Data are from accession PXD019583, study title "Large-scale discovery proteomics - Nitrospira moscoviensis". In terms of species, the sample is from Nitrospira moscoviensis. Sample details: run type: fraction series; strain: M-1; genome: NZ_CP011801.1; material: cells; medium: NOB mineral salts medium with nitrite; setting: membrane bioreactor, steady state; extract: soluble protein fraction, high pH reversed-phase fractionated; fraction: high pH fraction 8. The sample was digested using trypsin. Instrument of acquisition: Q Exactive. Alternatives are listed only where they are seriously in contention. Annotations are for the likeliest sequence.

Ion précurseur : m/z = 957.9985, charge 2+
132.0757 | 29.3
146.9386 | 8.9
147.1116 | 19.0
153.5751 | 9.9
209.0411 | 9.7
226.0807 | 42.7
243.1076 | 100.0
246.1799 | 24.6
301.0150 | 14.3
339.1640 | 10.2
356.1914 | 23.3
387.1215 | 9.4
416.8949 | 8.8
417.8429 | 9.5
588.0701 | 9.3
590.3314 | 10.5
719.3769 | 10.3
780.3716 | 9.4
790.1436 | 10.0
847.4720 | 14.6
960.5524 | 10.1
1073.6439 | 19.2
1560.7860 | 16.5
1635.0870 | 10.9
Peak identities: y1 +K at 147.11, y2 +V at 246.18, y5 +NMV at 590.33, y6 +E at 719.38, y7 +K at 847.47, y8 +L at 960.55, y9 +L at 1073.64, b2 +NQ at 243.11, b3 +L at 356.19, b2-NH3 at 226.08, b3-NH3 at 339.16
Peptide: NQLGENADLLKENMVVK
Confidence: firm, 99%
Mods: none
Monoisotopic mass: 1913.9881 Da
Precursor mass error: -2.9 ppm
Cleavages seen: 9 of 16
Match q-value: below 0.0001
Source protein: Elongation factor P (efp, A0A0K2GC09)
Position in protein: 96-112
Organism: Nitrospira moscoviensis
Residues whose order the peaks leave open: N1-Q2, G4-D8, N13-V15